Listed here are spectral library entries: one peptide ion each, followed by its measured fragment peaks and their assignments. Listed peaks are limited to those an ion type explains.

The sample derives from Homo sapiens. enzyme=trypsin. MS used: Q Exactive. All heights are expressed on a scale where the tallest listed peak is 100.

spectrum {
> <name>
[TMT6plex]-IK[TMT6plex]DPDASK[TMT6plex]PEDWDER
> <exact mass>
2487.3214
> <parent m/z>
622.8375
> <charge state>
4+
mz         Intensity  Annotation
158.092    3          y1-17
175.119    18         y1
230.170    57         tag ion
286.151    2          y2-18
287.135    3          y2-17
304.161    70         y2
315.259    5          a1
342.129    2          int. PED
343.254    7          b1
350.760    3          b2^2
605.268    15         y4
643.235    3          int. PEDWD
720.296    3          y5
728.418    6          int. PDASK[TMT6plex]
815.540    100        b3
946.393    13         y7
1027.620   19         b5
1461.722   13         y10
1673.804   26         y12
1884.073   11         b11
2185.179   12         b13
}
Confidence: secure

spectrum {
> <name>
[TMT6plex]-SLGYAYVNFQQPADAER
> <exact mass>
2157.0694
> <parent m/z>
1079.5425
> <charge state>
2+
mz         Intensity  Annotation
101.071    6          immonium Q
112.087    8          immonium R-17
120.081    8          immonium F
136.075    24         immonium Y
141.102    4          int. PA-28
158.092    14         y1-17
169.098    3          int. PA
173.092    6          int. AE-28
175.119    64         y1
187.071    7          int. AD
193.097    3          int. GY-28
201.087    9          int. AE
214.119    6          int. VN
221.093    4          int. GY
230.170    84         tag ion
234.124    8          int. NF-28
257.124    5          int. QQ
262.119    8          int. NF
276.134    6          int. FQ
284.124    28         int. PAD
287.135    6          y2-17
289.207    32         a1
292.130    7          int. GYA
304.161    5          y2
316.115    3          int. DAE
317.202    71         b1
334.176    6          int. LGY
355.161    15         int. PADA
358.173    7          y3-17
375.199    100        y3
377.182    6          int. YVN
390.177    8          int. NFQ
398.170    4          int. YAY
402.291    24         a2
412.276    4          b2-18
430.286    29         b2
455.191    4          int. GYAY
459.314    5          a3
473.199    5          y4-17
484.203    9          int. PADAE
487.307    62         b3
490.225    8          y4
622.376    40         a4
632.355    3          b4-18
641.289    17         y6-17
650.371    67         b4
658.315    33         y6
693.414    13         a5
721.409    76         b5
768.364    3          y7-18
769.347    8          y7-17
786.376    6          y7
856.476    19         a6
866.461    3          b6-18
884.472    51         b6
914.432    6          y8
955.546    4          a7
983.542    15         b7
1061.499   11         y9
1097.583   21         b8
1158.521   6          y10-17
1175.545   11         y10
1216.653   5          a9
1244.648   6          b9
1274.615   8          y11
1437.672   5          y12
1508.713   4          y13
}
Confidence: secure

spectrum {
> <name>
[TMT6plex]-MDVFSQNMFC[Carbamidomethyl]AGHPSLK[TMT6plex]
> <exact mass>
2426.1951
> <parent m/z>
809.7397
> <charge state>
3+
mz         Intensity  Annotation
110.071    50         immonium H
120.081    26         immonium F
167.093    8          int. GH-28
195.088    7          int. GH
230.170    100        tag ion
376.276    29         y1
476.238    34         b2
489.358    9          y2
575.305    20         b3
576.388    11         y3
673.444    31         y4
722.376    21         b4
937.462    8          b6
1051.509   16         b7
}
Confidence: secure

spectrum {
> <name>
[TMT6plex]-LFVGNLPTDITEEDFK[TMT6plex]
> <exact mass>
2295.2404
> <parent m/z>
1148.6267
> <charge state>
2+
mz         Intensity  Annotation
199.107    1          int. PT
217.082    1          int. TD
219.149    5          int. FV-28
230.170    100        tag ion
231.097    1          int. TE
247.144    1          int. FV
271.140    2          int. VGN
285.155    2          int. GNL
296.124    5          int. PTD-18
304.165    1          int. FVG
312.156    1          int. TDI-18
314.134    16         int. PTD
315.259    28         a1
330.166    1          int. TDI
343.254    59         b1
376.275    23         y1
384.224    2          int. VGNL
427.218    6          int. LPTD
462.327    14         a2
475.165    2          int. TEED
490.322    58         b2
523.344    48         y2
528.265    1          int. PTDIT
561.395    11         a3
589.390    22         b3
638.370    9          y3
646.412    20         b4
732.459    17         a5
749.403    2          y4-18
760.454    47         b5
767.412    8          y4
845.544    9          a6
873.537    12         b6
896.454    6          y5
997.503    9          y6
1092.585   1          y7-18
1110.584   7          y7
1169.643   1          b9-17
1186.662   3          b9
1225.610   1          y8
1423.713   5          y10
}
Confidence: secure

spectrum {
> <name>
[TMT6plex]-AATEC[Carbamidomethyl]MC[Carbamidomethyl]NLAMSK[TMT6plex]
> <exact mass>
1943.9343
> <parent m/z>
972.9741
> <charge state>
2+
mz         Intensity  Annotation
230.170    100        tag ion
273.213    17         a1
275.081    5          int. C[Carbamidomethyl]N
292.077    5          int. C[Carbamidomethyl]M
299.172    3          int. NLA
301.208    32         b1
344.250    11         a2
372.245    23         b2
376.276    21         y1
388.164    4          int. C[Carbamidomethyl]NL
391.131    3          int. TEC[Carbamidomethyl]
445.299    6          a3
463.308    18         y2
473.292    14         b3
574.340    9          a4
594.348    12         y3
602.336    23         b4
665.386    16         y4
734.373    11         a5
762.368    24         b5
778.471    5          y5
865.409    5          a6
892.514    5          y6
893.406    7          b6
1025.441   10         a7
1052.541   4          y7
1053.441   9          b7
1139.492   5          a8
1167.485   21         b8
1252.566   4          a9
1280.574   7          b9
1351.608   3          b10
}
Confidence: secure